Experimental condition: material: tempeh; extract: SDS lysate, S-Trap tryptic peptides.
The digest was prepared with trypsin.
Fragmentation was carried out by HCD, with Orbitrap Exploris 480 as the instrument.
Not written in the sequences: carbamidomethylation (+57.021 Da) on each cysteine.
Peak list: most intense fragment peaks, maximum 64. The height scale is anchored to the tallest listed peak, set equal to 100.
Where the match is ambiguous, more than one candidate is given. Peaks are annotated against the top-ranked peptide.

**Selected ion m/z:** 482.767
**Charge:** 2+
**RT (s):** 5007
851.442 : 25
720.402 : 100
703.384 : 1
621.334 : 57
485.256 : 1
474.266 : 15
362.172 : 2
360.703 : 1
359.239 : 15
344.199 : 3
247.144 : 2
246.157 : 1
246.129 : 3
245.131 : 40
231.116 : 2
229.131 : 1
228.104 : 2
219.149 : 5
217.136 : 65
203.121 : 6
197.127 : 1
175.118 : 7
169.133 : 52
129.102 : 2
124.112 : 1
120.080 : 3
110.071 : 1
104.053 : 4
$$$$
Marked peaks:
m/z 175.12: y1
m/z 246.16: y2
m/z 359.24: y3
m/z 474.27: y4
m/z 621.33: y5
m/z 720.40: y6
m/z 360.70: y6++
m/z 851.44: y7
m/z 245.13: b2
m/z 344.20: b3
m/z 229.13: y2-NH3
m/z 217.14: a2
m/z 203.12: internal MV-CO
m/z 219.15: internal VF-CO
m/z 231.12: internal MV
m/z 247.14: internal VF
m/z 362.17: internal VFD
m/z 104.05: imm(M)
m/z 120.08: imm(F)
Candidate: LMVFDLAR (high, 99%)
Chemical formula: C44H73N11O11S
Monoisotopic mass: 963.5212 Da
Explained intensity: 85%
Precursor neutral mass: 963.519 Da
Residues whose order the peaks leave open: none